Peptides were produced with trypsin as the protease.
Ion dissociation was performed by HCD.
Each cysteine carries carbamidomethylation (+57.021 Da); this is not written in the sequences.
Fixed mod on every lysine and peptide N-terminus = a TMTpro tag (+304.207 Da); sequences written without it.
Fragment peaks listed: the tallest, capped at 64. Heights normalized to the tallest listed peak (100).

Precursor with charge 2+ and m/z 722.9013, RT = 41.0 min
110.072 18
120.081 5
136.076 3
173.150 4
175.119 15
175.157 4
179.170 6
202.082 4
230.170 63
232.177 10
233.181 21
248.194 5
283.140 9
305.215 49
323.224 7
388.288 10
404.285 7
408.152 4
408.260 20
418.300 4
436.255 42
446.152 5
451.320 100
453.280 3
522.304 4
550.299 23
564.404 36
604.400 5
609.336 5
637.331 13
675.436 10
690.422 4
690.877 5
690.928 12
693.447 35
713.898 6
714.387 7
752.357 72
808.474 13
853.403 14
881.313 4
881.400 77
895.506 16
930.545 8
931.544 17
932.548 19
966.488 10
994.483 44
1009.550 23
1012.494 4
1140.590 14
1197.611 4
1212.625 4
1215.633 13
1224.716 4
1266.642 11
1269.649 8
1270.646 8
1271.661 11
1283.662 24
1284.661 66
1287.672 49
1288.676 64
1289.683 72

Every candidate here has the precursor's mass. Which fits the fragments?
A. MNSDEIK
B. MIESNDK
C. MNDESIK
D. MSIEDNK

It is A, MNSDEIK. In terms of matched b and y ions, the counts are 12 for A, 4 for B, 8 for C and 4 for D.

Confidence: 99%
Fragment ions: NS internal = 202.082, cleaved tag = 305.215, a1 = 408.260, b1 = 436.255, NSDE internal = 446.152, y1 = 451.320, a2 = 522.304, b2 = 550.299, y2 = 564.404, a3 = 609.336, b3 = 637.331, y3-H2O = 675.436, y3 = 693.447, p-H2O++ = 713.898, p-NH3++ = 714.387, b4 = 752.357, y4 = 808.474, a5 = 853.403, b5 = 881.400, y5 = 895.506, a6 = 966.488, b6 = 994.483, y6 = 1009.550